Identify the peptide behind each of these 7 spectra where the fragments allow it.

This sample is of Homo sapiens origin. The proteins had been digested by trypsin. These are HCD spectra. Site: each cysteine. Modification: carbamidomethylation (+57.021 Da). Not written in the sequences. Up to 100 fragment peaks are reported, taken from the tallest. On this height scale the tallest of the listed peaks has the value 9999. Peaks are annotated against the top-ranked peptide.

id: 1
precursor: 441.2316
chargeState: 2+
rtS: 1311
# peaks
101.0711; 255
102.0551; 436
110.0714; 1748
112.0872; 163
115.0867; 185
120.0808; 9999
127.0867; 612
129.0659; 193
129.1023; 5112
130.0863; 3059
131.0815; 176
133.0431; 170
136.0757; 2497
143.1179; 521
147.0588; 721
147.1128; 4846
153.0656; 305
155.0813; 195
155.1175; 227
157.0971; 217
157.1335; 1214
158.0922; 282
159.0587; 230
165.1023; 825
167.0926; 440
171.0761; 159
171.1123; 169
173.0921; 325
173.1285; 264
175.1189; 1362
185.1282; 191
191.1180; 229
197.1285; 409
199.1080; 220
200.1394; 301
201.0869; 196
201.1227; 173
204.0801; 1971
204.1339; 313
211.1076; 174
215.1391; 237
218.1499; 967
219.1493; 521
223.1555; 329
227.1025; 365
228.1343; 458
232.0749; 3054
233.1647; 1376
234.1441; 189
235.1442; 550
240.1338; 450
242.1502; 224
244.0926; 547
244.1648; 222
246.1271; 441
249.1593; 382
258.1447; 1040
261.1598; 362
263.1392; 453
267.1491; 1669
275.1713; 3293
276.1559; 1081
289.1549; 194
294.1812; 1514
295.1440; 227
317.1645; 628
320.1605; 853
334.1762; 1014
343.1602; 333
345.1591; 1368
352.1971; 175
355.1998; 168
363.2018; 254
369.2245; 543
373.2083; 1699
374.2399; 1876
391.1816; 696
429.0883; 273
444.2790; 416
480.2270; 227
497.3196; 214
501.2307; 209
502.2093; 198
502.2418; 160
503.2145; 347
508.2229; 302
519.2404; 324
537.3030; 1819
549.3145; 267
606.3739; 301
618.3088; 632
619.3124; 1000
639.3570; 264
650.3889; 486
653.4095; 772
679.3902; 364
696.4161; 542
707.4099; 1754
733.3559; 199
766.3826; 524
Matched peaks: y1 +K 147.1128, y2 +A 218.1499, y3 +G 275.1713, y4 +V 374.2399, y5 +Y 537.3030, y6 +I 650.3889, y7 +G 707.4099, b2 +[Carbamyl]-MG 232.0749, b3 +I 345.1591, b4 +Y 508.2229, y1-H2O 129.1023, y1-NH3 130.0863, y2-H2O 200.1394, y2-NH3 201.1227, y3-NH3 258.1447, a1 147.0588, a2 204.0801, a3 317.1645, a4 480.2270, internal VGA 228.1343, internal YVG 320.1605, internal GIY 334.1762, imm(Y) 136.0757
Leading candidate: [Carbamyl]-MGIYVGAK
Posterior probability: 99%
Calculated monoisotopic mass: 880.4477 Da
Measured neutral mass: 880.449 Da

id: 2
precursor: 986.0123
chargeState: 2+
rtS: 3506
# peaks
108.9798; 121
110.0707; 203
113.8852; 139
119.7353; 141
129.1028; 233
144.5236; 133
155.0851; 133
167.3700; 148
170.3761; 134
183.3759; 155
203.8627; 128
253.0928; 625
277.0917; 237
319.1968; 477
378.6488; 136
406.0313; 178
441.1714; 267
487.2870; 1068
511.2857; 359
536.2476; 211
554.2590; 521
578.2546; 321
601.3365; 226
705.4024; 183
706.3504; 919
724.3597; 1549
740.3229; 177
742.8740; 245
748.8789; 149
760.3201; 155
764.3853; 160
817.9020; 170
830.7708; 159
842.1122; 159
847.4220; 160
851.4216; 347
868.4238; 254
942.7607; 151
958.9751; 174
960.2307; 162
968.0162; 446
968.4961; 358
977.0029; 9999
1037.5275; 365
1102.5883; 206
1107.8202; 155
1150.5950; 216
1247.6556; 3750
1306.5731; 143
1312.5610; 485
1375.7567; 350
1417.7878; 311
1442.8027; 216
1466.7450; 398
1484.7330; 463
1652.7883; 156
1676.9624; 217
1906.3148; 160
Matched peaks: y3 +TAK 319.1968, y5 +PA 487.2870, y6 +N 601.3365, y7 +Y 764.3853, y8 +S 851.4216, y10 +SV 1037.5275, y11 +I 1150.5950, y12 +P 1247.6556, y13 +K 1375.7567, b6 724.3597, b13 1484.7330, b13²⁺ 742.8740, y1-H2O 129.1028, b2-H2O 277.0917, b5-H2O 578.2546, b6-H2O 706.3504, b10-H2O 1102.5883, b13-H2O 1466.7450, b15-H2O²⁺ 817.9020, b16-H2O²⁺ 868.4238, parent-H2O²⁺ 977.0029, imm(H) 110.0707
Leading candidate: [Acetyl]-HDTSLKPISVSYNPATAK
Posterior probability: 70%
Next best: HDTSLK[Acetyl]PISVSYNPATAK (prob. 30%)
Positional isomers that this scan does not fully resolve.
Measured neutral mass: 1970.010 Da

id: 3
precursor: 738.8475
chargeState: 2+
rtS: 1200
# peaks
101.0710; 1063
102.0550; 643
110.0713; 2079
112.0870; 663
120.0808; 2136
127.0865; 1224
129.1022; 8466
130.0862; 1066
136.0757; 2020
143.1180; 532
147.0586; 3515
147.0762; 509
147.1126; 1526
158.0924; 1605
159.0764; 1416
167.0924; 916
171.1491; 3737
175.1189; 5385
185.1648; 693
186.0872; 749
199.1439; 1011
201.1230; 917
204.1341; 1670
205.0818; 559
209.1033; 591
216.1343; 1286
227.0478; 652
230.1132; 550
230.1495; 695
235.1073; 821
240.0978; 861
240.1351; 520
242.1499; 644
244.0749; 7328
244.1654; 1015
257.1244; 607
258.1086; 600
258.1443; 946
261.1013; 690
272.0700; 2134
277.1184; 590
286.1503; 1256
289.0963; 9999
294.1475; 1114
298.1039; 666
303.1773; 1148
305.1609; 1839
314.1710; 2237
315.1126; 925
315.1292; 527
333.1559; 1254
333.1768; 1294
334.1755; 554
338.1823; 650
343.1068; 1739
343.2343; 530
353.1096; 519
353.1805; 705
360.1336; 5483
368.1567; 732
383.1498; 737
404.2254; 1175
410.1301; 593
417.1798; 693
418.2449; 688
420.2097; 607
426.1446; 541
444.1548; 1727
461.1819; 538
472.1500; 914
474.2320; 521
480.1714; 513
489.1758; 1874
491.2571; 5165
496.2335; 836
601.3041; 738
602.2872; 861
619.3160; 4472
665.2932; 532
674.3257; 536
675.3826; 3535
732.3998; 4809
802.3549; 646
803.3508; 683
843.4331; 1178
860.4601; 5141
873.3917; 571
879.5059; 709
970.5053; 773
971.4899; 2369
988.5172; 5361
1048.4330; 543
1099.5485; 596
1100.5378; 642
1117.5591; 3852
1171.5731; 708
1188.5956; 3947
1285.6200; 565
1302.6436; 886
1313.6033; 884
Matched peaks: y1 +R 175.1189, y2 +Q 303.1773, y3 +T 404.2254, y4 +S 491.2571, y5 +Q 619.3160, y6 +L 732.3998, y7 +Q 860.4601, y8 +Q 988.5172, y9 +E 1117.5591, y10 +A 1188.5956, y11 +N 1302.6436, b2 +[Carbamyl]-MN 289.0963, b3 +A 360.1336, b4 +E 489.1758, y1-NH3 158.0924, y2-NH3 286.1503, y4-NH3 474.2320, y5-H2O 601.3041, y5-NH3 602.2872, y7-NH3 843.4331, y8-H2O 970.5053, y8-NH3 971.4899, y9-H2O 1099.5485, y9-NH3 1100.5378, y10-NH3 1171.5731, y11-NH3 1285.6200, b2-NH3 272.0700, b3-NH3 343.1068, b4-NH3 472.1500, a1 147.0586, a2 261.1013, a4 461.1819, internal NA 186.0872, internal TQ 230.1132, internal EQ-H2O 240.0978, internal QL 242.1499, internal QQ 257.1244, internal EQ 258.1086, internal NAE 315.1292, imm(Q) 101.0710, imm(E) 102.0550, imm(R-NH3) 112.0870
Leading candidate: [Carbamyl]-MNAEQQLQSTQR
Posterior probability: 99%
Calculated monoisotopic mass: 1475.6787 Da
Measured neutral mass: 1475.680 Da

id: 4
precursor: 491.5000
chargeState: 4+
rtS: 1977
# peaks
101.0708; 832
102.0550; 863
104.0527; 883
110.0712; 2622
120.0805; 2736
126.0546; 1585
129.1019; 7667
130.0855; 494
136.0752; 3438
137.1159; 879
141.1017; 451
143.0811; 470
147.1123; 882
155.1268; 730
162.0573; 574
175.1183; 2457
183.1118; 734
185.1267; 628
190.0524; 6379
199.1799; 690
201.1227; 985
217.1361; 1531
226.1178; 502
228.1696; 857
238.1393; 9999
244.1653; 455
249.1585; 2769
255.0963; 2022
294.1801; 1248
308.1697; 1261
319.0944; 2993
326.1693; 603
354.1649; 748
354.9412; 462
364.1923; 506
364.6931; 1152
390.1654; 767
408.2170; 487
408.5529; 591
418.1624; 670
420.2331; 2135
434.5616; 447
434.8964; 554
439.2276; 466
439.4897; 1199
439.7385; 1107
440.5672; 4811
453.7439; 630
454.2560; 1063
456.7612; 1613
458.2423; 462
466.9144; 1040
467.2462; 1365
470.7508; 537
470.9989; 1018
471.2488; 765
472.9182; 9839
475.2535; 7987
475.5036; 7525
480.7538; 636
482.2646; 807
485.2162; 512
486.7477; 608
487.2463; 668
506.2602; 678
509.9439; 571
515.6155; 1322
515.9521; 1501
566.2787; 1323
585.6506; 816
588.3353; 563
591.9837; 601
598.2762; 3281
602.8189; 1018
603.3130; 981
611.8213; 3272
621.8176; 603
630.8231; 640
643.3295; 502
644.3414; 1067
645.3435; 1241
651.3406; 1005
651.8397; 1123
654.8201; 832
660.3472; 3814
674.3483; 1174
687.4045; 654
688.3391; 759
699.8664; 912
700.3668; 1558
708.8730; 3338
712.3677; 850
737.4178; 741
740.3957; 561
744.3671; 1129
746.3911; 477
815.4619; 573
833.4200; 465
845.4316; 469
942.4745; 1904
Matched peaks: y1 +R 175.1183, y3³⁺ +GR 130.0855, y4²⁺ +S 238.1393, y11²⁺ 611.8213, y12²⁺ +P 660.3472, y12³⁺ 440.5672, y13²⁺ +P 708.8730, y13³⁺ 472.9182, y14³⁺ +K 515.6155, y4-NH3 458.2423, y11-H2O²⁺ 602.8189, y11-NH3²⁺ 603.3130, y12-H2O²⁺ 651.3406, y12-NH3²⁺ 651.8397, y13-H2O²⁺ 699.8664, y13-NH3²⁺ 700.3668, b10-NH3²⁺ 566.2787, parent-CH4SO⁴⁺ 475.5036, parent-NH3⁴⁺ 487.2463, imm(Q) 101.0708, imm(E) 102.0550, imm(M) 104.0527, y14³⁺ M+1 515.9521
Leading candidate: [Carbamyl]-M[Oxidation]EVKPPPGRPQPDSGRR
Posterior probability: 99%
Calculated monoisotopic mass: 1961.9854 Da
Measured neutral mass: 1961.971 Da

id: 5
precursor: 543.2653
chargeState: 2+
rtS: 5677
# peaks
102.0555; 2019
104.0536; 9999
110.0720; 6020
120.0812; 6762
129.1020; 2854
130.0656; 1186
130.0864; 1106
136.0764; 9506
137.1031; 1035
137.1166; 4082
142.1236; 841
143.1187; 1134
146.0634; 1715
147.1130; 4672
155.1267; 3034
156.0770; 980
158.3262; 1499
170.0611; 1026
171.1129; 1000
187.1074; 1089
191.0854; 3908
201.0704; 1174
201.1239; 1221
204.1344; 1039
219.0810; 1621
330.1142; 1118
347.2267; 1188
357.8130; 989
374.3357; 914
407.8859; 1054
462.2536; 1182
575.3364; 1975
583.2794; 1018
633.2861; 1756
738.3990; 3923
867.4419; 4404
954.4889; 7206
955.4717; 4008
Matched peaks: y1 +K 147.1130, y3 +SL 347.2267, y4 +D 462.2536, y5 +L 575.3364, y6 +Y 738.3990, y7 +Q[Deamidated] 867.4419, b2 +MS 219.0810, y1-H2O 129.1020, y1-NH3 130.0864, b2-H2O 201.0704, b3-H2O 330.1142, a2 191.0854, internal SL 201.1239, imm(M) 104.0536, imm(Y) 136.0764
Leading candidate: MSQ[Deamidated]YLDSLK
Posterior probability: 99%
Calculated monoisotopic mass: 1084.5111 Da
Measured neutral mass: 1084.516 Da

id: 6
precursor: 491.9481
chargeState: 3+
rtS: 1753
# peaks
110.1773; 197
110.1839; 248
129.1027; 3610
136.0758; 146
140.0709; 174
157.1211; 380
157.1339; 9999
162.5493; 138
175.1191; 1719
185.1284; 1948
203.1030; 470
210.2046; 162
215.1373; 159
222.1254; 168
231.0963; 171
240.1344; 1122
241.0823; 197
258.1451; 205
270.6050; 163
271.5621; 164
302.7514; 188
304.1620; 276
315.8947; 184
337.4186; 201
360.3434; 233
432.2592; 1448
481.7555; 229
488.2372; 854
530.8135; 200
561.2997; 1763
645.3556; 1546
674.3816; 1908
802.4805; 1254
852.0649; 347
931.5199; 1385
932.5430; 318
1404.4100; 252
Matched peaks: y1 +R 175.1191, y2 +E 304.1620, y3 +K 432.2592, y4 +E 561.2997, y5 +I 674.3816, y6 +K 802.4805, y7 +E 931.5199, y10²⁺ +TEK 645.3556, b2 +AI 185.1284, a2 157.1339, internal TE-CO 203.1030, internal IT 215.1373, internal TE 231.0963, internal EK-H2O 240.1344, internal EK 258.1451, internal TEKE 488.2372
Leading candidate: AITEKEKIEKER
Posterior probability: 99%
Calculated monoisotopic mass: 1472.8199 Da
Measured neutral mass: 1472.822 Da

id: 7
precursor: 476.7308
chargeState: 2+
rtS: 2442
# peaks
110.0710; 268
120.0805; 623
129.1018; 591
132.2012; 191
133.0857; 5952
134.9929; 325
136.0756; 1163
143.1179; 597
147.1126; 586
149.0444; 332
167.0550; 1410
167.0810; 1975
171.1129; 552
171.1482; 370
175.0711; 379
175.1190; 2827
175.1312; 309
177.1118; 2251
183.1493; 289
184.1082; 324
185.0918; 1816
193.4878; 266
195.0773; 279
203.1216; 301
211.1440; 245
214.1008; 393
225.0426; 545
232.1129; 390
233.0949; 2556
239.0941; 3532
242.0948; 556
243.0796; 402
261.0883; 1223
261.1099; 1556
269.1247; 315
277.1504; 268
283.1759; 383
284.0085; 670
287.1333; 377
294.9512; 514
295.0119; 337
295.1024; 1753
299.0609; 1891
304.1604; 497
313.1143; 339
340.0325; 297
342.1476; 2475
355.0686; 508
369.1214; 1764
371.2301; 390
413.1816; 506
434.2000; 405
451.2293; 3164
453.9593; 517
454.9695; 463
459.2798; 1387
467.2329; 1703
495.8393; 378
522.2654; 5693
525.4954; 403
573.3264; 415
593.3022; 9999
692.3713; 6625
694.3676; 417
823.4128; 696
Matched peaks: y1 +R 175.1190, y2 +E 304.1604, y3 +F 451.2293, y4 +A 522.2654, y5 +A 593.3022, y6 +V 692.3713, y7 +M 823.4128, b2 +Q[Deamidated]M 261.0883, y2-NH3 287.1333, y3-NH3 434.2000, b2-H2O 243.0796, b3-H2O 342.1476, b4-H2O 413.1816, a2 233.0949, internal VA-CO 143.1179, internal VA 171.1129, imm(F) 120.0805
Leading candidate: Q[Deamidated]MVAAFER
Posterior probability: 99%
Calculated monoisotopic mass: 951.4484 Da
Measured neutral mass: 951.447 Da